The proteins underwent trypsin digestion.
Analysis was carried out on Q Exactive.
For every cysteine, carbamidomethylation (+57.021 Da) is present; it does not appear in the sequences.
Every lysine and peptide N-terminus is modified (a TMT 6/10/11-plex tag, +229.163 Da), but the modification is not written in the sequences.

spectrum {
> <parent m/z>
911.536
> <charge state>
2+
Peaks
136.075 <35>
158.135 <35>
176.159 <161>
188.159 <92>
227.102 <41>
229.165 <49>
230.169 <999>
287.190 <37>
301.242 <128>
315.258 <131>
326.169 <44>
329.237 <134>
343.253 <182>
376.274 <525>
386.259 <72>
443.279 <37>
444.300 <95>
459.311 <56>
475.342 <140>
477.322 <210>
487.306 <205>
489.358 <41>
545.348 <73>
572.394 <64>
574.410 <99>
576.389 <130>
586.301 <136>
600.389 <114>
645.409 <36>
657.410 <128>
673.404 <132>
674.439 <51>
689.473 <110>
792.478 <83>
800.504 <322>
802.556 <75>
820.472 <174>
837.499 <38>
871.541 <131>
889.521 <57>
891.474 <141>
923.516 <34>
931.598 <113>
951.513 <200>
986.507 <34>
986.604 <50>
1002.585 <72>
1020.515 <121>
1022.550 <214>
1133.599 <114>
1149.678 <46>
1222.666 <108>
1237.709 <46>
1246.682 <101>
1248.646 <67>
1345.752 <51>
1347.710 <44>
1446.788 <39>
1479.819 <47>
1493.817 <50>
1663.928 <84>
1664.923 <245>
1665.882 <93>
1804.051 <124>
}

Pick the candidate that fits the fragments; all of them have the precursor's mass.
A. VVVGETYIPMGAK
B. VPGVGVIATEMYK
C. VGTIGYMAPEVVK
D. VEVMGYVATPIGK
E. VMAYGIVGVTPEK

C, sequence VGTIGYMAPEVVK. Per candidate, the matched b and y ions number 4 for A, 4 for B, 19 for C, 4 for D and 4 for E.

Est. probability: 90%
Peaks accounted for: 376.274 y1 +K, 475.342 y2 +V, 574.410 y3 +V, 800.504 y5 +PE, 871.541 y6 +A, 1002.585 y7 +M, 1222.666 y9 +GY, 1493.817 y12 +GTI, 329.237 b1 +V, 386.259 b2 +G, 487.306 b3 +T, 600.389 b4 +I, 657.410 b5 +G, 820.472 b6 +Y, 951.513 b7 +M, 1022.550 b8 +A, 1248.646 b10 +PE, 1347.710 b11 +V, 1446.788 b12 +V, 301.242 a1, 459.311 a3, 572.394 a4, 792.478 a6, 923.516 a7, 227.102 internal-PE, 326.169 internal-PEV, 136.075 Imm-Y, 230.169 intact tag